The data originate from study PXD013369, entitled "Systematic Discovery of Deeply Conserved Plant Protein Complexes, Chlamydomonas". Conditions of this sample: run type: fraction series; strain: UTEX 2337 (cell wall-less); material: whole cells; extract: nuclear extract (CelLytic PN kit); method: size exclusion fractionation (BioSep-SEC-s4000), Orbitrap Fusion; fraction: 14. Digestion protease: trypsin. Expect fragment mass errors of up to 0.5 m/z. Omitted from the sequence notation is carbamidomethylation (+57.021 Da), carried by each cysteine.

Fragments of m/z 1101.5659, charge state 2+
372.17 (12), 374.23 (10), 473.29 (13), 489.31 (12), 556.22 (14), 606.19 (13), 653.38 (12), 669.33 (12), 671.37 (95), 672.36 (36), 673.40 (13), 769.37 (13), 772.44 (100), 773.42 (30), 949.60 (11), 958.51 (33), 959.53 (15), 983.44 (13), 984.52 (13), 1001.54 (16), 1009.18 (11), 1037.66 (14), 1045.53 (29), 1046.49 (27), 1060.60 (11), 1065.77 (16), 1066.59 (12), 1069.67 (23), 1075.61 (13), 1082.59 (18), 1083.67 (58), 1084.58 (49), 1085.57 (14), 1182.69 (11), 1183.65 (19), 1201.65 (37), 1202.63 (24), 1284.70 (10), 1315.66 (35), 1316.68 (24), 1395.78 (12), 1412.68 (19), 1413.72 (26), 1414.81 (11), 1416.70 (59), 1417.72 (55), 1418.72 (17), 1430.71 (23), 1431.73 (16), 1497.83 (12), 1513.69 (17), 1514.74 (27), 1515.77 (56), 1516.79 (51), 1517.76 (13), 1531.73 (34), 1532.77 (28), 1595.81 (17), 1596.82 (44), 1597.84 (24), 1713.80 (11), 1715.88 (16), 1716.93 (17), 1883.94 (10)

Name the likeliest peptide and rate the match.
1. CNVLSIVTNVGSWTPTTGPAK	99%

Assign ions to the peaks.
372.17: y4; 374.23: b3; 473.29: y5; 556.22: b5-H2O; 653.38: y7-H2O; 669.33: b6-H2O; 671.37: y7; 672.36: y7+i; 769.37: b7-NH3; 772.44: y8; 773.42: y8+i; 958.51: y9; 959.53: y9+i; 983.44: b9-H2O; 984.52: b9-NH3; 1001.54: b9; 1045.53: y10; 1082.59: b10-H2O; 1183.65: y12-H2O; 1201.65: y12; 1202.63: y12+i; 1315.66: y13; 1316.68: y13+i; 1412.68: b13-H2O; 1413.72: b13-NH3; 1414.81: b13-NH3+i; 1416.70: y14; 1417.72: y14+i; 1430.71: b13; 1431.73: b13+i; 1497.83: y15-H2O; 1513.69: b14-H2O; 1514.74: b14-NH3; 1515.77: y15; 1516.79: y15+i; 1531.73: b14; 1532.77: b14+i; 1715.88: y17; 1716.93: y17+i